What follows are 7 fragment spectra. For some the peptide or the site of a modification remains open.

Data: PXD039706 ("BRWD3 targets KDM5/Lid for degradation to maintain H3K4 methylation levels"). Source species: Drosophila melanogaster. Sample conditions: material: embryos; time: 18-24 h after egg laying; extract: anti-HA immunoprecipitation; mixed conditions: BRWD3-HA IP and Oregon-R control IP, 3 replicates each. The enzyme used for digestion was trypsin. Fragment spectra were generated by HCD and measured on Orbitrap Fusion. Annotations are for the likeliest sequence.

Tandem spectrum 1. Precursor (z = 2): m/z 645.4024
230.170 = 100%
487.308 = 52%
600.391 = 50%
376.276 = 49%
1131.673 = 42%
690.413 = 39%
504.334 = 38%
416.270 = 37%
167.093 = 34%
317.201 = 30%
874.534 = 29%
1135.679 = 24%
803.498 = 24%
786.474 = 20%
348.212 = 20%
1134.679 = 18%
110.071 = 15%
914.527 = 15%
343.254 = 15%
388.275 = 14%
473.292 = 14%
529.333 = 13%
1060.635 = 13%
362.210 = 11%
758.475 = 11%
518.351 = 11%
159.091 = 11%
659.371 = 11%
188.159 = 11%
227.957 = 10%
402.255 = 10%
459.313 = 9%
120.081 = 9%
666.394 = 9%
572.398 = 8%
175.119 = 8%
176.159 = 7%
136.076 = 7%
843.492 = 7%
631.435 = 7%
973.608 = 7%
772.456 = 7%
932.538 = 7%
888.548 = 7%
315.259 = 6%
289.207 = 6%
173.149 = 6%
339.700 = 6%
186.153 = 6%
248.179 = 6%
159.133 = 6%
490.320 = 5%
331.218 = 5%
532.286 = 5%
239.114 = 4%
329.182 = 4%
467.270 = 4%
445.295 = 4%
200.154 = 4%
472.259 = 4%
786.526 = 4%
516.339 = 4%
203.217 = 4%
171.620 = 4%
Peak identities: y1 376.276; y2 504.334; y3 690.413; y4 803.498; y4++ 402.255; y5 874.534; y6 973.608; b1 317.201; b2 416.270; b3 487.308; b4 600.391; b5 786.474; b6 914.527; a1 289.207; a2 388.275; a3 459.313; a4 572.398; a5 758.475; Imm-W 159.091; tag ion 230.170
Best candidate: [TMT6plex]-SVALWQK[TMT6plex]
Match confidence: 0.85
Mass error: -0.5 ppm; Share of listed intensity explained: 57%; Bonds covered: 6 of 6

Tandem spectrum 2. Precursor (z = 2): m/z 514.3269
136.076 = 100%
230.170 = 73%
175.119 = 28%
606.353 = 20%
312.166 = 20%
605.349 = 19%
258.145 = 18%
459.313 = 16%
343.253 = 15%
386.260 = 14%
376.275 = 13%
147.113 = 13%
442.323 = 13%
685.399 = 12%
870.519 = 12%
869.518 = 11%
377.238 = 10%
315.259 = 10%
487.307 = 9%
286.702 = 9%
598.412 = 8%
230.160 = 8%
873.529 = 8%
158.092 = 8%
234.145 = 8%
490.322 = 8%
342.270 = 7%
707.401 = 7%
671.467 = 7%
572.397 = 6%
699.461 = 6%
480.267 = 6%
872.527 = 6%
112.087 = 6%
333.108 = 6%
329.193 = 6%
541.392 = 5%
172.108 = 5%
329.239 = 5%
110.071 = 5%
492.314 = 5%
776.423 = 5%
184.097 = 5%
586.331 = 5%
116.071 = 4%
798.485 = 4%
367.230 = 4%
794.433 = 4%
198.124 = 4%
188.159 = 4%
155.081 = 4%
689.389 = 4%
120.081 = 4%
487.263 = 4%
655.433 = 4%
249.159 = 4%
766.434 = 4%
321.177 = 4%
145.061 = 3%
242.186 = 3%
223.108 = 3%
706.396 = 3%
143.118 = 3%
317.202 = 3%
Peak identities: none made
Best candidate: unknown

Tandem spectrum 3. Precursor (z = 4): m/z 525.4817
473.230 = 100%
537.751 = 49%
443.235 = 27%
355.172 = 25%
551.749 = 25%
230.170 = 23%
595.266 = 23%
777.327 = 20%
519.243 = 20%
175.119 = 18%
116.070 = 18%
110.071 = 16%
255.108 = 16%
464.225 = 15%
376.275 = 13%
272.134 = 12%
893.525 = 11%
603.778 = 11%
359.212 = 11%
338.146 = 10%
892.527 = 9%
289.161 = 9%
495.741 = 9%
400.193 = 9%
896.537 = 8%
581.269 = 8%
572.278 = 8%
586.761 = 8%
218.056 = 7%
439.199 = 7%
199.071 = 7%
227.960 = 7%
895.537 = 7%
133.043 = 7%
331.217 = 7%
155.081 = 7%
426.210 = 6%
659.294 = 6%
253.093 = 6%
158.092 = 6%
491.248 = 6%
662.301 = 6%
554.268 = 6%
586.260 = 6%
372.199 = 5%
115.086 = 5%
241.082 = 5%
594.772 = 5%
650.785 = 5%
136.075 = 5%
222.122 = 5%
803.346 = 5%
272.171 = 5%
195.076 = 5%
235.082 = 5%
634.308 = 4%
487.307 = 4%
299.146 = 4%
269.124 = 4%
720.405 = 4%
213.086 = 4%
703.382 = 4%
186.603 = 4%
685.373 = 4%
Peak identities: none made
Best candidate: none found

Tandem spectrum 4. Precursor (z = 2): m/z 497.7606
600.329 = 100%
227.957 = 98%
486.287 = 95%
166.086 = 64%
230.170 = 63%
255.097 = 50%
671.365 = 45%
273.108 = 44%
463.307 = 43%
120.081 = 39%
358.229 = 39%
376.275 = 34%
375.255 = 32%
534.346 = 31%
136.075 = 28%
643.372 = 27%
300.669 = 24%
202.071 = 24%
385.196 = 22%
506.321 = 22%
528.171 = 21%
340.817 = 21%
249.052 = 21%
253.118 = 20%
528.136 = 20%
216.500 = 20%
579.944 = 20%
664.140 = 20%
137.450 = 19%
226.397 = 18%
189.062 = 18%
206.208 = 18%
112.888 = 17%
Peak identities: none made
Best candidate: not identified

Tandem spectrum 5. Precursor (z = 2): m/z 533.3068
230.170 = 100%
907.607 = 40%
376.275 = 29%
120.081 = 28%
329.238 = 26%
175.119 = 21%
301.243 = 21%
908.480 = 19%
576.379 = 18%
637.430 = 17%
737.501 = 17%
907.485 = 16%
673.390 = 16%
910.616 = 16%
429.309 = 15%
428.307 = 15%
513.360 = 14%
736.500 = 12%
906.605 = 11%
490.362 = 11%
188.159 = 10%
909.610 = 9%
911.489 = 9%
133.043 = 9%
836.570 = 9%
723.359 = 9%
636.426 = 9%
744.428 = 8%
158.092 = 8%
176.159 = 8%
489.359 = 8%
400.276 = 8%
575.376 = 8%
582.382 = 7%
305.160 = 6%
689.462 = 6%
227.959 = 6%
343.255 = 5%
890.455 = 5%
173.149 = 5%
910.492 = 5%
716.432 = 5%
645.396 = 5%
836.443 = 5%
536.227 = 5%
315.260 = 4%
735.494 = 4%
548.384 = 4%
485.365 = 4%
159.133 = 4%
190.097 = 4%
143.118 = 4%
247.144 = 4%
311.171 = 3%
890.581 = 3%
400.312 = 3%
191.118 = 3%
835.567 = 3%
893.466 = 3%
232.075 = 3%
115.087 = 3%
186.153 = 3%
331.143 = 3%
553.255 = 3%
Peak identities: y1 175.119; y4 553.255; b2 400.276; b3 513.360; b5 744.428; y1-NH3 158.092; y2-NH3 305.160; y4-NH3 536.227; a3 485.365; a5 716.432; Imm-F 120.081; Imm-C(cam) 133.043; tag ion 230.170
Best candidate: [TMT6plex]-AVIAC[Carbamidomethyl]FR
Match confidence: 0.45

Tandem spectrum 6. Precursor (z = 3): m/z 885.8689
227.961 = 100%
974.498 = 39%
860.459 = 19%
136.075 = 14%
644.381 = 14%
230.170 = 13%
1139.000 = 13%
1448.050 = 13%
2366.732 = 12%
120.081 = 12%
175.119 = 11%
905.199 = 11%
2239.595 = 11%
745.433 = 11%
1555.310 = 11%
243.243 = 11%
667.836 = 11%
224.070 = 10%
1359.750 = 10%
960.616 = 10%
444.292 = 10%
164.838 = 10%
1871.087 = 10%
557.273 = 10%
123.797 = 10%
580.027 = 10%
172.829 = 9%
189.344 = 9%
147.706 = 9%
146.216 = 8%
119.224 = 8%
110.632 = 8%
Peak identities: none made
Best candidate: not identified

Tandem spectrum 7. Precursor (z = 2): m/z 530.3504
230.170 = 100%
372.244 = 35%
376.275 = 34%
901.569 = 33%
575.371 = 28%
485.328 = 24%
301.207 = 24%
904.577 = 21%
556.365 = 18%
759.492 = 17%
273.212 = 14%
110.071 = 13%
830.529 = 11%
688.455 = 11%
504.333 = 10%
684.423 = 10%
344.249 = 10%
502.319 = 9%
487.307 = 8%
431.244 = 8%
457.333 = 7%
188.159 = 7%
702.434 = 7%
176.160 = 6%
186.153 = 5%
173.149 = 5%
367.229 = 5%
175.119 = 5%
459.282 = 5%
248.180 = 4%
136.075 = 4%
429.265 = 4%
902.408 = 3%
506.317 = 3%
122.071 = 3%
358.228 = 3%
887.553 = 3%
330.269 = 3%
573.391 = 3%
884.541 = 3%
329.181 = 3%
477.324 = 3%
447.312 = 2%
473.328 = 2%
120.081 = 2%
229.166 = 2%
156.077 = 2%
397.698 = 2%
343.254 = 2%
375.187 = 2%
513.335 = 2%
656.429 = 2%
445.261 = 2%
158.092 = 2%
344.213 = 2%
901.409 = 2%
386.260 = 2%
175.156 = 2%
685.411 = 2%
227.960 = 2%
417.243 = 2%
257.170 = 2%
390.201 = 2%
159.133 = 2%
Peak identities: y1 376.275; y2 447.312; y3 504.333; y4 575.371; y5 688.455; y6 759.492; b1 301.207; b2 372.244; b3 485.328; b4 556.365; b6 684.423; y3-NH3 487.307; a1 273.212; a2 344.249; a3 457.333; a6 656.429; tag ion 230.170
Best candidate: [TMT6plex]-AALAGAK[TMT6plex]
Match confidence: 0.30
Lower-ranked matches: [TMT6plex]-AALGAAK[TMT6plex] (prob. 0.20)
Two adjacent residues could be the other way round.